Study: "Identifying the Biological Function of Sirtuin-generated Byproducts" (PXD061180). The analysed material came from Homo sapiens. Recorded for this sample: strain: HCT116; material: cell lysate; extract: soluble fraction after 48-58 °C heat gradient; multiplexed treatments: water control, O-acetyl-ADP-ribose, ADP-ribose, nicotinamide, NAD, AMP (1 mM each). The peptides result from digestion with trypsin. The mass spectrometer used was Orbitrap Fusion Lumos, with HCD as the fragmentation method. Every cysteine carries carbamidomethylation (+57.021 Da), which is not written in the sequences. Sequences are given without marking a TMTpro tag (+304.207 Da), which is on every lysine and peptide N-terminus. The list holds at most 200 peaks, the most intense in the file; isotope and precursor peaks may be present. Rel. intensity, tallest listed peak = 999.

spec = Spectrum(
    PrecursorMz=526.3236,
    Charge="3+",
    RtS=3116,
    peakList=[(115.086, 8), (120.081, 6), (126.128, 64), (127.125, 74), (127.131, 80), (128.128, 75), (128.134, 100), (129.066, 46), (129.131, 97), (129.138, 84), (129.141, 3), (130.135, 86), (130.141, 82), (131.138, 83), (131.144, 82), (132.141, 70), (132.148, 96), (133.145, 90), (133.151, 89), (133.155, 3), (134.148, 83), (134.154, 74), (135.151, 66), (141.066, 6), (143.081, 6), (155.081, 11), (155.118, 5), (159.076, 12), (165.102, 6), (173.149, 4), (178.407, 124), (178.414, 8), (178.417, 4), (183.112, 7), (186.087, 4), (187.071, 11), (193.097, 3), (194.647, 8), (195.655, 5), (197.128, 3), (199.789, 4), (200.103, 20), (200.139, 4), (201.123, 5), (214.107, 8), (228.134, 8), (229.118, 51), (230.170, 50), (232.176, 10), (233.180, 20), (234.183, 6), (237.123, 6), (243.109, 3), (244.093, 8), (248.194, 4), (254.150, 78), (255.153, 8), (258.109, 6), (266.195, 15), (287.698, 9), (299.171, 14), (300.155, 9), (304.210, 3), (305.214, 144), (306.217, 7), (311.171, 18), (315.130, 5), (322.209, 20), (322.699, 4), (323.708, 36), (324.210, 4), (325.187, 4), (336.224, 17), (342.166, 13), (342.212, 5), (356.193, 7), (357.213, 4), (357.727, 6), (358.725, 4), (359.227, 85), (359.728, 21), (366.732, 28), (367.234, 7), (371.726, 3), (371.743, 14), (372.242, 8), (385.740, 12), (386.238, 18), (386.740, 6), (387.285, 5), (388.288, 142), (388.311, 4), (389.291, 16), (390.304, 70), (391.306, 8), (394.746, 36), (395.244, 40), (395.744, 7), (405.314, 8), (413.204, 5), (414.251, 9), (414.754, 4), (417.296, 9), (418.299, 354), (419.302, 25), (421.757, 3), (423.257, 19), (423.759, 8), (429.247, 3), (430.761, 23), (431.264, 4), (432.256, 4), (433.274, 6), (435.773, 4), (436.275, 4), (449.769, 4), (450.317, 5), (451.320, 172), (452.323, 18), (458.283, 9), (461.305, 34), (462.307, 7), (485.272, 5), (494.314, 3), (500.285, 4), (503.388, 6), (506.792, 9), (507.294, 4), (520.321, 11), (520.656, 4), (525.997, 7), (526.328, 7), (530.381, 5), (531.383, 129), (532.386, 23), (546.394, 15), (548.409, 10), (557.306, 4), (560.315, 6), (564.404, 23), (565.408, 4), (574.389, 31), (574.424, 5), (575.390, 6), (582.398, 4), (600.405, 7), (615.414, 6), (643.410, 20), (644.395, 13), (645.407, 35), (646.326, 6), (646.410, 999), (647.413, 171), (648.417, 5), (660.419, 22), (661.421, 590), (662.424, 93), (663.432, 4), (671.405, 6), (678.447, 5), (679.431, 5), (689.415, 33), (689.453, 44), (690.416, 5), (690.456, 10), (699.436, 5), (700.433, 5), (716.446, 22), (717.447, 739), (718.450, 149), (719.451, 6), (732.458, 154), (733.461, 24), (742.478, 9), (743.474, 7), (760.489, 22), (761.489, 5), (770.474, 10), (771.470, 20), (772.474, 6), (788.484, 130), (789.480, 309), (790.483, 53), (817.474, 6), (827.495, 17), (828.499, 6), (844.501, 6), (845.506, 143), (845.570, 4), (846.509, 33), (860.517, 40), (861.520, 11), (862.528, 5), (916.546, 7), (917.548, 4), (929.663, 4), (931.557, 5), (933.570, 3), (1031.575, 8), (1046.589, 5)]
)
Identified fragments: 115.086 (AA-CO internal), 126.128 (tag reporter), 127.125 (tag reporter), 127.131 (tag reporter), 128.128 (tag reporter), 128.134 (tag reporter), 129.066 (AG internal), 129.131 (tag reporter), 129.138 (tag reporter), 129.141 (tag reporter), 130.135 (tag reporter), 130.141 (tag reporter), 131.138 (tag reporter), 131.144 (tag reporter), 132.141 (tag reporter), 132.148 (tag reporter), 133.145 (tag reporter), 133.151 (tag reporter), 133.155 (tag reporter), 134.148 (tag reporter), 134.154 (tag reporter), 135.151 (tag reporter), 143.081 (AA internal), 159.076 (DA-CO internal), 187.071 (DA internal), 200.103 (AAG internal), 201.123 (LD-CO internal), 229.118 (LD internal), 258.109 (DAA internal), 300.155 (LDA internal), 305.214 (cleaved tag), 306.217 (cleaved tag iso1), 315.130 (DAAG internal), 322.699 (y3-NH3 2+), 366.732 (y4 2+), 367.234 (y4 2+ iso1), 390.304 (a1), 391.306 (a1 iso1), 395.244 (y5 2+), 395.744 (y5 2+ iso1), 418.299 (b1), 419.302 (b1 iso1), 430.761 (y6 2+), 431.264 (y6 2+ iso1), 451.320 (y1), 452.323 (y1 iso1), 503.388 (a2), 520.321 (precursor-H2O 3+), 520.656 (precursor-H2O 3+ iso1), 531.383 (b2), 532.386 (b2 iso1), 546.394 (y2-H2O), 564.404 (y2), 565.408 (y2 iso1), 643.410 (y3-H2O), 644.395 (y3-NH3), 646.410 (b3), 647.413 (b3 iso1), 648.417 (b3 iso2), 661.421 (y3), 662.424 (y3 iso1), 663.432 (y3 iso2), 689.453 (a4), 690.456 (a4 iso1), 699.436 (b4-H2O), 717.447 (b4), 718.450 (b4 iso1), 719.451 (b4 iso2), 732.458 (y4), 733.461 (y4 iso1), 760.489 (a5), 761.489 (a5 iso1), 770.474 (b5-H2O), 788.484 (b5), 789.480 (y5), 790.483 (y5 iso1), 827.495 (b6-H2O), 828.499 (b6-H2O iso1), 845.506 (b6), 846.509 (b6 iso1), 860.517 (y6), 861.520 (y6 iso1), 862.528 (y6 iso2), 916.546 (b7), 917.548 (b7 iso1), 931.557 (y7), 1046.589 (y8)
Candidate peptides: {"ILDAAGAN[Ammonia-loss]LK": "moderate, 75%", "anything else": "very low, 25%"}
Observed mass: 1575.949 Da